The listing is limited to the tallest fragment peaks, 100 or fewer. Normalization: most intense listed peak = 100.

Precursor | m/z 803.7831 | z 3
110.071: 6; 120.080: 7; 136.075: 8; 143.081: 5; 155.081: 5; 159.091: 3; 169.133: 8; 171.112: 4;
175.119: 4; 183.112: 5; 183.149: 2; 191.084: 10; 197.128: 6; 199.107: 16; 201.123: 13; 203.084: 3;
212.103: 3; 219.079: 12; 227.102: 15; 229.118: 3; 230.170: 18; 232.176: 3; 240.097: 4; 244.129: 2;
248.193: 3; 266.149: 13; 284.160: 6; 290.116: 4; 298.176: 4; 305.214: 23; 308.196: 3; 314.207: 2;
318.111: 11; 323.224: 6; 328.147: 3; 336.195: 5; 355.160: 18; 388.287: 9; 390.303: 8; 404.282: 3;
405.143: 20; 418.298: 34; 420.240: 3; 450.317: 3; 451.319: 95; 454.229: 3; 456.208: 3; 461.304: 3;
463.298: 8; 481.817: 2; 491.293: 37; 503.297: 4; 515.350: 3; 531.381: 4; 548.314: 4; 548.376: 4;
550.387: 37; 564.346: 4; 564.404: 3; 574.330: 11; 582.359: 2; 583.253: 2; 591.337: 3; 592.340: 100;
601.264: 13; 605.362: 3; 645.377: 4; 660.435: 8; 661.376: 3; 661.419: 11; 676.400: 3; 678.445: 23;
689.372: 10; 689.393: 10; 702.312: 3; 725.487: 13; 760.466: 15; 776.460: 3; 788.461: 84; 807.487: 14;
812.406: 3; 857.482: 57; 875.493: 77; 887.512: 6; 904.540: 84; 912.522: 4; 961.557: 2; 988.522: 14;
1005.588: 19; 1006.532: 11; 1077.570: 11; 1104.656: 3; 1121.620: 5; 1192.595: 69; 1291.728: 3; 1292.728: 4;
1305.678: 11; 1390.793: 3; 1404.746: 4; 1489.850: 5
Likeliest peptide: [TMTpro]-WTPVSMADLVTPEQVK[TMTpro]
Certainty: very strong
Lower-ranked matches: none close
Mods: a TMTpro tag on the N-terminus and a TMTpro tag on K16
Protein's organism: Mus musculus
Neutral mass: 2408.327 Da
Interpreted peaks: W immonium 159.091, int(PV-CO) 169.133, int(TP-CO) 171.112, int(VT-H2O) 183.112, int(SM-CO) 191.084, int(PV) 197.128, int(TP) 199.107, int(VT) 201.123, int(MA) 203.084, int(SM) 219.079, int(PE) 227.102, int(DL) 229.118, int(PVS-H2O) 266.149, int(PVS) 284.160, int(SMA) 290.116, int(TPV) 298.176, intact tag 305.214, int(LVT) 314.207, int(MAD) 318.111, int(TPE) 328.147, int(PEQ) 355.160, int(SMAD) 405.143, y1 451.319, int(PEQV) 454.229, int(TPEQ) 456.208, a1 463.298, b1 491.293, y6^2 503.297, y2 550.387, a2 564.346, b2-H2O 574.330, b2 592.340, int(PVSMAD) 601.264, y3-H2O 660.435, y3-NH3 661.419, y3 678.445, b3 689.393, a4 760.466, b4 788.461, y4 807.487, b5-H2O 857.482, b5 875.493, y5-NH3 887.512, y5 904.540, b6-H2O 988.522, y6 1005.588, b6 1006.532, b7 1077.570, y7 1104.656, b8 1192.595, b9 1305.678, b10 1404.746

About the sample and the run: Origin (species): Mus musculus. Sample details: material: chondrocytes; extract: total protein (unenriched); fraction: 01. Protease: trypsin. Data were collected on Orbitrap Fusion Lumos.